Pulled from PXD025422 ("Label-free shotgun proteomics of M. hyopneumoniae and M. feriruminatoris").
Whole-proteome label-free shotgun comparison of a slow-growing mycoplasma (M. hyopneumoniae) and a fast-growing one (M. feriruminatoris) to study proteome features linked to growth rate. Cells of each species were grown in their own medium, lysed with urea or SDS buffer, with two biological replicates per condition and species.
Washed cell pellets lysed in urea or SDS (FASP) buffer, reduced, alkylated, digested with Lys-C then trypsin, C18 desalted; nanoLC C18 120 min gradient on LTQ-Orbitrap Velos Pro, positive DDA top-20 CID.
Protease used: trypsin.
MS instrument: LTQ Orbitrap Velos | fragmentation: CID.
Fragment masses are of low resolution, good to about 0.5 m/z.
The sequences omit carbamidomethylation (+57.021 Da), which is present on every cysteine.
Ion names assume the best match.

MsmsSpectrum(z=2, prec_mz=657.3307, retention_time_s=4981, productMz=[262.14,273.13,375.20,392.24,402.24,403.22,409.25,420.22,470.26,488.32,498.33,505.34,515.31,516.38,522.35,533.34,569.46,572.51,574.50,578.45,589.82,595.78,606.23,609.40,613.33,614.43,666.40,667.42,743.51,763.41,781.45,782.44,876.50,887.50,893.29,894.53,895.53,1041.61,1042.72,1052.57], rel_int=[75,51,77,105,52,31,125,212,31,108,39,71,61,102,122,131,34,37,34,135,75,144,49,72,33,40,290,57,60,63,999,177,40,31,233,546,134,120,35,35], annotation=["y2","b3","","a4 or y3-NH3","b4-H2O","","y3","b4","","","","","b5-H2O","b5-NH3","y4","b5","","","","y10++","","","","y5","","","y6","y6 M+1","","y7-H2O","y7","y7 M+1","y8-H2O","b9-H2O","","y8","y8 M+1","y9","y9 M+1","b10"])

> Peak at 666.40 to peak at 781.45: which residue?
The difference is 115.05, which corresponds to aspartate (D), residue mass 115.03.

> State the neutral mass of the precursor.
Multiplying (m/z − 1.00728) by 2 gives a neutral mass of 1312.647 Da.

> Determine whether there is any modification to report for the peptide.
No, nothing to report.

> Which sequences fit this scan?
#1 SANFIDGSLFSR, 99%

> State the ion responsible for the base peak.
The peak at m/z 781.45 is the ion y7, which here means the last 7 residues (DGSLFSR), charge 1+.

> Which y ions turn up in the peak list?
y2, y3, y4, y5, y6, y7, y8, y9 and y10.

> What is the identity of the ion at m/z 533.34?
The signal at m/z 533.34 corresponds to b5, namely the first 5 residues (SANFI), charge 1+.